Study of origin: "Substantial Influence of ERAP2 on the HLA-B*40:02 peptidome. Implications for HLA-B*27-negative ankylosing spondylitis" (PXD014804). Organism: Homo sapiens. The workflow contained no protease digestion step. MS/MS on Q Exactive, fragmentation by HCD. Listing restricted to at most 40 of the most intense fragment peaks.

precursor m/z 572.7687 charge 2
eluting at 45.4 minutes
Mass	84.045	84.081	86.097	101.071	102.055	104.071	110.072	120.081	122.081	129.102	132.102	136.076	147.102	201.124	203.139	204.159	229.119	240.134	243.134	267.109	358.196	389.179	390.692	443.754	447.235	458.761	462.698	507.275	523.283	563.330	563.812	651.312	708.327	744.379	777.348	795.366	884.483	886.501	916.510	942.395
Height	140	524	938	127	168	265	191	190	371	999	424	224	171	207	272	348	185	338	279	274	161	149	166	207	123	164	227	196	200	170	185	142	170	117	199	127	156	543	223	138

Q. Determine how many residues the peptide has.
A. It contains 11 residues.

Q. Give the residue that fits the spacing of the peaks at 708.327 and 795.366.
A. A difference of 87.039 is observed; it matches serine (S), residue mass 87.032.

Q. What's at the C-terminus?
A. Leucine or isoleucine [L/I].

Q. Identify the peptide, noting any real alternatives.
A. HEPSSIGSM(ox)AL
Certainty: 0.99

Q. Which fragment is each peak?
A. 84.045 -> imm E-H2O; 86.097 -> imm L/I; 102.055 -> imm E; 110.072 -> imm H; 132.102 -> y1; 203.139 -> y2; 267.109 -> b2; 389.179 -> b8-H2O(2+); 462.698 -> b9-H2O(2+); 651.312 -> b6; 708.327 -> b7; 777.348 -> b8-H2O; 795.366 -> b8; 942.395 -> b9